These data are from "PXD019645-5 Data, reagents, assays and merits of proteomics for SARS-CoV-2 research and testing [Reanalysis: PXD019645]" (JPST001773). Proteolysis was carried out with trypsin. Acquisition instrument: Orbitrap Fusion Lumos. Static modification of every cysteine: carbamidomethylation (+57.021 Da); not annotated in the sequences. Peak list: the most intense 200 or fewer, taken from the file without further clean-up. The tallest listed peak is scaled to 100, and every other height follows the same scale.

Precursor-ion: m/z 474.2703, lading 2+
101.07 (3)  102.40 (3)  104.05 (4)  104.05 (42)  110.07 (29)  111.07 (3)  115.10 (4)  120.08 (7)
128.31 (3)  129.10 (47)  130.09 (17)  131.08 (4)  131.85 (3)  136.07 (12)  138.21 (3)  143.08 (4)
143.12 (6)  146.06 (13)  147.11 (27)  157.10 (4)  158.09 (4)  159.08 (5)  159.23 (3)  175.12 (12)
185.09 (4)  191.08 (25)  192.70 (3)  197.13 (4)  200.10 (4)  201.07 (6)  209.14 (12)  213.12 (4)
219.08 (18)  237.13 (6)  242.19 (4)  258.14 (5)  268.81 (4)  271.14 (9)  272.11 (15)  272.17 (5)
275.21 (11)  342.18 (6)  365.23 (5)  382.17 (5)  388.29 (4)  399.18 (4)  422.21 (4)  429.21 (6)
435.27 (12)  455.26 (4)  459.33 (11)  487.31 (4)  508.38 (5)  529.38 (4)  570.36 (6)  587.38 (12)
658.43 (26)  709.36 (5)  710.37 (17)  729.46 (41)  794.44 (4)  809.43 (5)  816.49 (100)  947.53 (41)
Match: MSAAQALKK
How sure: near certain, 99%
Modifications: none
Chemical formula: C40H74N12O12S
Theoretical neutral mass: 946.5270 Da
Explained intensity: 67%
Measured neutral mass: 946.526 Da
Order taken from the database: none
Peaks accounted for: 816.49 = y8; 129.10 = y1-H2O; 104.05 = immonium M; 729.46 = y7; 947.53 = parent; 147.11 = y1; 658.43 = y6; 191.08 = a2; 219.08 = b2; 130.09 = y1-NH3; 272.11 = b3-H2O; 587.38 = y5; 459.33 = y4; 275.21 = y2; 271.14 = AAQ internal; 342.18 = AAQA internal; 570.36 = y5-NH3; 201.07 = b2-H2O; 159.08 = SA internal; 365.23 = y7 2+; 242.19 = LK internal; 388.29 = y3; 131.08 = SA-CO internal; 200.10 = AQ internal; 143.08 = AA internal; 101.07 = immonium Q